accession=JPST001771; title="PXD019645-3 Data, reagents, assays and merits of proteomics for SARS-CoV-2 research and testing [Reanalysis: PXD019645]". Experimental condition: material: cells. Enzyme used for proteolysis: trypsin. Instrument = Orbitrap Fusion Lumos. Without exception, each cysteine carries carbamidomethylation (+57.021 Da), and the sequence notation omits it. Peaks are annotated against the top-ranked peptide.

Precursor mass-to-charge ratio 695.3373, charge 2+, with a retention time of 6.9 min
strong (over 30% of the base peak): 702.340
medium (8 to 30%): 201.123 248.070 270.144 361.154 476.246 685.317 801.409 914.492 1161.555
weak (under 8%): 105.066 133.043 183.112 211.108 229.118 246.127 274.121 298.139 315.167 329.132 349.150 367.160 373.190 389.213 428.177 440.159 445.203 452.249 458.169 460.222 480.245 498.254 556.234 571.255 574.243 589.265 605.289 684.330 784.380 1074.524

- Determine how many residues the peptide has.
  12 residues in total.

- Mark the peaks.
  389.213 y3
476.246 y4
605.289 y5
702.340 y6
801.409 y7
914.492 y8
1074.524 y9
1161.555 y10
229.118 b2
589.265 b5
684.330 y6-H2O
685.317 y6-NH3
784.380 y7-NH3
211.108 b2-H2O
298.139 b3-H2O
458.169 b4-H2O
571.255 b5-H2O
201.123 a2
246.127 CL-CO internal
248.070 SC internal
274.121 CL internal
361.154 SCL internal
373.190 CLV internal
428.177 PESN internal
460.222 VSCL internal
556.234 PESNQ internal
133.043 imm C(cam)

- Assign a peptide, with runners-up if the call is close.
  EVSCLVPESNQK
Confidence: 0.99

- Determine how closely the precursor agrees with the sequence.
  Calculated m/z 695.3376 implies an error of -0.4 ppm.